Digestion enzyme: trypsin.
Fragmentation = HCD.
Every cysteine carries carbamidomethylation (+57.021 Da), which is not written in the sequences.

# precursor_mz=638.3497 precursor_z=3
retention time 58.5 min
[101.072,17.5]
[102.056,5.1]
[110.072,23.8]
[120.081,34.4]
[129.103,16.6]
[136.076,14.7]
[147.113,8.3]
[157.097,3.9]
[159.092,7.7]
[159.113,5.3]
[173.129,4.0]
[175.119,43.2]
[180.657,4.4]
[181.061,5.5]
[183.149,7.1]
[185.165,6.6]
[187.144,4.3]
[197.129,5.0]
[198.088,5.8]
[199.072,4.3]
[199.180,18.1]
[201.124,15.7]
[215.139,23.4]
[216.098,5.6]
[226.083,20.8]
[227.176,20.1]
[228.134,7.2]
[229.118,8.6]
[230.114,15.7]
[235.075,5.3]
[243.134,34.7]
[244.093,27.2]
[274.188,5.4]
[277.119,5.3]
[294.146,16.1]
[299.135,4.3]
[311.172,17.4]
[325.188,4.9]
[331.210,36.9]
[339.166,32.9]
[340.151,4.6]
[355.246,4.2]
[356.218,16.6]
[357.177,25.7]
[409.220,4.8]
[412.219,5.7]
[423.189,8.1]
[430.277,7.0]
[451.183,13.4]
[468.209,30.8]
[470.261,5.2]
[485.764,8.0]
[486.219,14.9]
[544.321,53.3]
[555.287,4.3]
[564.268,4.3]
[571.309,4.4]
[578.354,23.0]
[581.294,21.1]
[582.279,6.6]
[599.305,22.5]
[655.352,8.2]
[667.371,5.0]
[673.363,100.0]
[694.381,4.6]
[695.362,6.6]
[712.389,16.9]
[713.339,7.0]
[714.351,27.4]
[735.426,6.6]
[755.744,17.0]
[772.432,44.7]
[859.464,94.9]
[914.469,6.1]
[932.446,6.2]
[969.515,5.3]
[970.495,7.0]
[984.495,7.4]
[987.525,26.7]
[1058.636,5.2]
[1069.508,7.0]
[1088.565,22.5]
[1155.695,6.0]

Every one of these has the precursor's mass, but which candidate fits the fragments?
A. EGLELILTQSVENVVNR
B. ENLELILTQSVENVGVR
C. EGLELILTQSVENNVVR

Choose B, ENLELILTQSVENVGVR. The matched b and y ions number 1 for A, 15 for B and 2 for C.

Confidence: high, 99%
Matched peaks: y6 673.363; y8 859.464; y5 544.321; y7 772.432; y1 175.119; y3 331.210; internal LE 243.134; b3-H2O 339.166; b4-H2O 468.209; b2 244.093; y9 987.525; b3 357.177; internal LT 215.139; b5 599.305; y10 1088.565; b5-H2O 581.294; b2-H2O 226.083; internal LI 227.176; internal LI-CO 199.180; immonium Q 101.072; b6 712.389; internal VG-CO 129.103; internal LEL 356.218; internal VE-CO 201.124; internal TQ 230.114; b4 486.219; internal VE 229.118; y6-H2O 655.352; internal NL 228.134; y9-NH3 970.495; y4 430.277; b5-NH3 582.279; b6-NH3 695.362; a2 216.098; y2 274.188; y9-H2O 969.515; internal NLEL 470.261; a1 102.056; internal LT-H2O 197.129; b3-NH3 340.151; b6-H2O 694.381; a5 571.309; internal LT-CO 187.144; internal VG 157.097